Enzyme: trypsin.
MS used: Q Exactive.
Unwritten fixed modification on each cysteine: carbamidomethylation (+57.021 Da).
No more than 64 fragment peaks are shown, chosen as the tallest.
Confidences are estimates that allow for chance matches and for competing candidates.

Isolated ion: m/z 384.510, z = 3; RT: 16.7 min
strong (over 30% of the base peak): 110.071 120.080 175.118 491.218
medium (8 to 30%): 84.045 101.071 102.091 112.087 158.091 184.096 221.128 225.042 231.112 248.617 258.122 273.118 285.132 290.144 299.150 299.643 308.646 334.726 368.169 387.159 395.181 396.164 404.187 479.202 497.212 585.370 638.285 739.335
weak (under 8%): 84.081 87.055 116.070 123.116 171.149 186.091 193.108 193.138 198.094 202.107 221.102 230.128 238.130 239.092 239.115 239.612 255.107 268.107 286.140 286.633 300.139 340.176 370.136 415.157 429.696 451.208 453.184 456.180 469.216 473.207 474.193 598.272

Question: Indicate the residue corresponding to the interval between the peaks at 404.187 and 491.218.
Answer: Measured gap 87.031 versus residue mass 87.032: a match to serine (S).

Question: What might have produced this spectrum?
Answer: QFHTFSNDR - 0.99

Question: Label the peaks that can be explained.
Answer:
mz,ion
175.118,y1
290.144,y2
404.187,y3
491.218,y4
638.285,y5
739.335,y6
158.091,y1-NH3
273.118,y2-NH3
387.159,y3-NH3
473.207,y4-H2O
474.193,y4-NH3
429.696,y7-H2O^2+
258.122,b2-H2O
395.181,b3-H2O
396.164,b3-NH3
198.094,b3-H2O^2+
497.212,b4-NH3
248.617,b4-H2O^2+
101.071,a1
221.102,internal HT-H2O
239.115,internal HT
285.132,internal FH
84.045,immonium Q-NH3
87.055,immonium N
110.071,immonium H
112.087,immonium R-NH3
120.080,immonium F

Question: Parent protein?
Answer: Plastocyanin-like domain-containing protein (NITMOv2_3660, A0A0K2GHG0), residues 279 to 287 (shared; other genes: 1).

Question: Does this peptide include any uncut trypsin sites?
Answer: None.